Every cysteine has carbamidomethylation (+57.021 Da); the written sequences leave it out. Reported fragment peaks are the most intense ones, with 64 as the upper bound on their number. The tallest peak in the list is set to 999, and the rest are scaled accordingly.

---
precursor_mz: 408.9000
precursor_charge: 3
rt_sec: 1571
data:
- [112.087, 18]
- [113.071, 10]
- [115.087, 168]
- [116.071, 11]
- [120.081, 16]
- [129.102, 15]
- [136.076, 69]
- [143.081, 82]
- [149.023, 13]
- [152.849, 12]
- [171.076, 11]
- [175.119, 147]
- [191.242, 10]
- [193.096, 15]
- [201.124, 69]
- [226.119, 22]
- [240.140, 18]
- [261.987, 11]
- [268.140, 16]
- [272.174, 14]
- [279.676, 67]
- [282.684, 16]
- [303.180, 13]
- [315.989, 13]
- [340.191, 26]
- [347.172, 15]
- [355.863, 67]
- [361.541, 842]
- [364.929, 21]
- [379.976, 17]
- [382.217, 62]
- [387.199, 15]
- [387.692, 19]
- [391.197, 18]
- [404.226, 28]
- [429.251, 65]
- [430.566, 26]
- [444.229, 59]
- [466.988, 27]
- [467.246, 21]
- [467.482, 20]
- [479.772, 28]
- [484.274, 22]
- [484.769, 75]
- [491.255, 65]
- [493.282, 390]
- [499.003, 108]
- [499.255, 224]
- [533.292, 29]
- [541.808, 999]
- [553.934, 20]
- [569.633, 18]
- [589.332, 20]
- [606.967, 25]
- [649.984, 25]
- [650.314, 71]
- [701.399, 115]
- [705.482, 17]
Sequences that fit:
1) AAPQRPISTQR, 99%
Calculated monoisotopic mass: 1223.6735 Da | Precursor mass error: +3.8 ppm | Matched intensity: 71% | Source protein: Microtubule-associated protein RP/EB family member 1 (MAPRE1, Q15691) | Protein positions: 158-168 | Organism: Homo sapiens
Annotation:
| m/z | ion |
|---|---|
| 541.808 | y9 2+ |
| 361.541 | y9 3+ |
| 493.282 | y8 2+ |
| 115.087 | a2 |
| 175.119 | y1 |
| 701.399 | y6 |
| 143.081 | b2 |
| 484.769 | y8-NH3 2+ |
| 201.124 | internal-IS |
| 491.255 | y4 |
| 429.251 | y7 2+ |
| 533.292 | y9-NH3 2+ |
| 404.226 | y3 |
| 484.274 | y8-H2O 2+ |
| 226.119 | internal-PQ |
| 112.087 | immonium R-NH3 |
| 387.199 | y3-NH3 |
| 303.180 | y2 |

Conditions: The material is from Homo sapiens. Ions fragmented via HCD.